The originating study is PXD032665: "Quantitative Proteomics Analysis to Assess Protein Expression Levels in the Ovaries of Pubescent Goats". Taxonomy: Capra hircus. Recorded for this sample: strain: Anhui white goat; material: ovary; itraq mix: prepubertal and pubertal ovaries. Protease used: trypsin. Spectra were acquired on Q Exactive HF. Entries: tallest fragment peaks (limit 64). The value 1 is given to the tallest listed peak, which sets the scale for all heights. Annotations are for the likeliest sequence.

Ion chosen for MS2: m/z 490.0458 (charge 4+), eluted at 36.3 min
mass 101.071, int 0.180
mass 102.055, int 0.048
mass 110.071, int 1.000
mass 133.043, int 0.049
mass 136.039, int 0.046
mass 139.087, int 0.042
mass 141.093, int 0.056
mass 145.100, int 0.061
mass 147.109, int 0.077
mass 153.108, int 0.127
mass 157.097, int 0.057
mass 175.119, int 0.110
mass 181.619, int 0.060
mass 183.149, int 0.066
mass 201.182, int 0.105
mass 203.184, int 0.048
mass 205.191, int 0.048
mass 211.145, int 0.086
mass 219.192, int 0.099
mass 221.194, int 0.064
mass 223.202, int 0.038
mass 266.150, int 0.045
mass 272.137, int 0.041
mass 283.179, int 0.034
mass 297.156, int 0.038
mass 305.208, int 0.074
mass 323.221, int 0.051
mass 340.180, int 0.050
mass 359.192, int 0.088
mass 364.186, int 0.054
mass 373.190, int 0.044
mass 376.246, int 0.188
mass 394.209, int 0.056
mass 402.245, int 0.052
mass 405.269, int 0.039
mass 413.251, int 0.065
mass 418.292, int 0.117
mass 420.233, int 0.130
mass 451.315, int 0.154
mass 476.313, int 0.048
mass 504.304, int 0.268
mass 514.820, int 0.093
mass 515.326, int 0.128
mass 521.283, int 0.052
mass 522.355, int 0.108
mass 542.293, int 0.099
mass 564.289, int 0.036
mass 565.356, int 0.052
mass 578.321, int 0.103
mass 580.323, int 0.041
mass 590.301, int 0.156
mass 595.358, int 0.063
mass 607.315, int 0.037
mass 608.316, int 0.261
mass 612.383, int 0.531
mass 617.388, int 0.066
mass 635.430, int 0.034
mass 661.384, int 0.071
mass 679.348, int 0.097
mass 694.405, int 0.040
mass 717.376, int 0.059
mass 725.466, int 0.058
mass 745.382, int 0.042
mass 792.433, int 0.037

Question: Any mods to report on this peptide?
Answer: Yes, it is modified: an iTRAQ 8-plex tag on the N-terminus and an iTRAQ 8-plex tag on K13.

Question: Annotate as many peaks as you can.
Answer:
451.315: y1
522.355: y2
635.430: y3
514.820: y7²⁺
376.246: b1
504.304: b2
617.388: b3
476.313: a2
101.071: Imm-Q
305.208: whole tag

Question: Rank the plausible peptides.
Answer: (itraq8)-AQLQPSPPAQLAK(itraq8), probability 0.99

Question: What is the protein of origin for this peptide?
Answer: [F-actin]-monooxygenase MICAL1 (MICAL1, A0A452EVK6), residues 196 to 208.

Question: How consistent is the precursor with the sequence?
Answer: Since the calculated m/z is 490.0477, the error works out to -3.9 ppm.

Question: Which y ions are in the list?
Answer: y1, y2, y3 and y7.

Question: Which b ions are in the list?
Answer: b1, b2 and b3.